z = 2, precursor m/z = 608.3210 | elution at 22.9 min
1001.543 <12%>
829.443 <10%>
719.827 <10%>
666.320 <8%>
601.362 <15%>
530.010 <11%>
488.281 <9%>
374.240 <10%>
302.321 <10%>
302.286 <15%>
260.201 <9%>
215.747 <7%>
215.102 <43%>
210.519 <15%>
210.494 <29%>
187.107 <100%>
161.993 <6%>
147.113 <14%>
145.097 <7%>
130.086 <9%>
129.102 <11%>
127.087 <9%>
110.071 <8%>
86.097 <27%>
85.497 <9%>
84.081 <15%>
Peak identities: 147.113 -> y1 +K | 260.201 -> y2 +L | 374.240 -> y3 +N | 488.281 -> y4 +N | 601.362 -> y5 +L | 829.443 -> y7 +NN | 1001.543 -> y9 +AT | 215.102 -> b2 +DV | 129.102 -> y1-H2O | 130.086 -> y1-NH3 | 187.107 -> a2 | 84.081 -> immonium K-NH3 | 86.097 -> immonium L/I
Peptide matches:
- DVATNNLNNLK (firm)
PTMs: none | Chemical formula: C50H86N16O19 | Calculated monoisotopic mass: 1214.6255 Da | Mass error: +1.6 ppm | Cleavages seen: 7 of 10 | Protein match: Uncharacterized protein (G6F51_001765, A0A9P6YLE3) | Precursor neutral mass: 1214.627 Da | Order not fixed by the main ion series: D1-V2, A3-T4

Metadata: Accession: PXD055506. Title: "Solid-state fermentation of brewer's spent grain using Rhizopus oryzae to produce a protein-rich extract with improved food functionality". Organisms in this study: Hordeum vulgare and Rhizopus arrhizus. Recorded for this sample: treatment: solid-state fermentation with Rhizopus oryzae; material: brewer's spent grain. The sample was digested using trypsin. Fragmentation: HCD; instrument: Q Exactive HF.